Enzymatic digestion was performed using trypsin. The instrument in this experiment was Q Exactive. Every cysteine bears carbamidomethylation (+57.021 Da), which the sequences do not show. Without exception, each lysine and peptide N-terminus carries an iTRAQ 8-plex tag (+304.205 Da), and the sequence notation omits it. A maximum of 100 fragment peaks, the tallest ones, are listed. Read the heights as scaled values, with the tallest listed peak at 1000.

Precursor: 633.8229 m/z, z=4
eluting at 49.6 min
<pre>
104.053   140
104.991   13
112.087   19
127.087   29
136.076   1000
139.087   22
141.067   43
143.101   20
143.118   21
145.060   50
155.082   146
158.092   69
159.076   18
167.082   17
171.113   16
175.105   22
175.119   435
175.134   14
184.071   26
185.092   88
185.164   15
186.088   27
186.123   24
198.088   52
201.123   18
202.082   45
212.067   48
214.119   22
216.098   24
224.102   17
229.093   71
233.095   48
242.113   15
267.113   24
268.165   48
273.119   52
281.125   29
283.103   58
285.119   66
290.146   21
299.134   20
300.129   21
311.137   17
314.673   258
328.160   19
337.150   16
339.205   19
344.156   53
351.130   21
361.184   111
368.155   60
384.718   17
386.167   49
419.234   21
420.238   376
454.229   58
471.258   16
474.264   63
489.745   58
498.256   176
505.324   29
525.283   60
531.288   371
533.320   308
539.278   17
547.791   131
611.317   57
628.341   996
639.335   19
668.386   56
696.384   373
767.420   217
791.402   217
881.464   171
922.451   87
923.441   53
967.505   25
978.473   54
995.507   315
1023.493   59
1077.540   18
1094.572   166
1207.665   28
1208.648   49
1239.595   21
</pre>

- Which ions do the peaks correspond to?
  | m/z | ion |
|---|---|
| 175.119 | y1 |
| 290.146 | y2 |
| 361.184 | y3 |
| 474.264 | y4 |
| 531.288 | y5 |
| 628.341 | y6 |
| 314.673 | y6(2+) |
| 791.402 | y7 |
| 922.451 | y8 |
| 1023.493 | y9 |
| 420.238 | b1 |
| 533.320 | b2 |
| 696.384 | b3 |
| 767.420 | b4 |
| 881.464 | b5 |
| 995.507 | b6 |
| 1094.572 | b7 |
| 1207.665 | b8 |
| 158.092 | y1-NH3 |
| 273.119 | y2-NH3 |
| 344.156 | y3-NH3 |
| 611.317 | y6-NH3 |
| 978.473 | b6-NH3 |
| 1077.540 | b7-NH3 |
| 505.324 | a2 |
| 668.386 | a3 |
| 967.505 | a6 |
| 127.087 | PG-CO internal |
| 141.067 | GT-H2O internal |
| 143.118 | GI-CO internal |
| 145.060 | SG internal |
| 155.082 | PG internal |
| 159.076 | GT internal |
| 171.113 | GI internal |
| 184.071 | SGG-H2O internal |
| 186.088 | AN internal |
| 186.123 | NV-CO internal |
| 198.088 | GGT-H2O internal |
| 201.123 | LS internal |
| 202.082 | SGG internal |
| 214.119 | NV internal |
| 216.098 | GGT internal |
| 229.093 | NN internal |
| 233.095 | TM internal |
| 268.165 | PGI internal |
| 300.129 | ANN internal |
| 328.160 | NNV internal |
| 454.229 | PGIAD internal |
| 104.053 | imm(M) |
| 112.087 | imm(R-NH3) |
| 136.076 | imm(Y) |

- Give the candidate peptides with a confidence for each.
  DLYANNVLSGGTTMYPGIADR (high)

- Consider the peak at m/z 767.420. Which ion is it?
  It is b4 at m/z 767.420: the first 4 residues (DLYA), charge 1+.

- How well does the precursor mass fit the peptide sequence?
  Expected m/z 633.8231; deviation -0.3 ppm.

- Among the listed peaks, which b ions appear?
  b1, b2, b3, b4, b5, b6, b7 and b8.